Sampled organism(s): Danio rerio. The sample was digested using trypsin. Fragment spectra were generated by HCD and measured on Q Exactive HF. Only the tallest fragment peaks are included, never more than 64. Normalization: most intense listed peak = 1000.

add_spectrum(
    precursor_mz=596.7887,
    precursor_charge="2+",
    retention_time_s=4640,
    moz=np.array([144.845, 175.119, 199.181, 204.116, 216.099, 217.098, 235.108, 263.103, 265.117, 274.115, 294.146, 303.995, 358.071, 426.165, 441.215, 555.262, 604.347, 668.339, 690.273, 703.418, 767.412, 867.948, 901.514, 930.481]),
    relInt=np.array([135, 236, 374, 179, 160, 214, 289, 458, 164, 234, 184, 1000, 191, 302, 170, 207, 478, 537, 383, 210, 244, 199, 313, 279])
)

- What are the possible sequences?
  FDYVLNFM(ox)K
How sure: 0.99
Alternatives: none found

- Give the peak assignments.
  294.146 (y2), 441.215 (y3), 555.262 (y4), 668.339 (y5), 767.412 (y6), 930.481 (y7), 263.103 (b2), 426.165 (b3), 604.347 (y5-CH4SO), 235.108 (a2)